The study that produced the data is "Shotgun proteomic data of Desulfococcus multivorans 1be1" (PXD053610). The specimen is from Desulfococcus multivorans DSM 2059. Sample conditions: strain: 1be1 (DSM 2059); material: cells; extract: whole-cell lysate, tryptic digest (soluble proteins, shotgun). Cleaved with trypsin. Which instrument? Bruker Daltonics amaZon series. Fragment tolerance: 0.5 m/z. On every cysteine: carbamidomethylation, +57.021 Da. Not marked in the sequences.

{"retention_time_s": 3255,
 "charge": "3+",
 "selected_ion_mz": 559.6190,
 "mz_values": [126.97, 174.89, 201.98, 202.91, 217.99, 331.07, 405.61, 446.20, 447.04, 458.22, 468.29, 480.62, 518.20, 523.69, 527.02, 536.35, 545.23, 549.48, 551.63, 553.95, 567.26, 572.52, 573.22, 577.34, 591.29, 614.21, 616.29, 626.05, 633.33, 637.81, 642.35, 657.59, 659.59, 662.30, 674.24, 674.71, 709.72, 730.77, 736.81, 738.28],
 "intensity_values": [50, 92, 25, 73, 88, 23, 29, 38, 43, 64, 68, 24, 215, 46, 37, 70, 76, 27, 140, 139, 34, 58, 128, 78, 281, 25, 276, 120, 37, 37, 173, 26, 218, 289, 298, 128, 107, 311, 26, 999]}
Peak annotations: 217.99: y2 +AK | 642.35: y6 | 616.29: y11²⁺ | 674.24: y12²⁺ +D | 709.72: y13²⁺ +A | 738.28: y14²⁺ +G | 202.91: b2 +AM | 331.07: b4 +GA | 446.20: b5 +D | 518.20: b10²⁺ | 730.77: b14²⁺ | 174.89: a2 | 553.95: p-H2O³⁺
ID: AMGADVSCSRPIVDAK
Assignment confidence: high
Matched intensity: 56%; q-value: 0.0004; Measured neutral mass: 1675.835 Da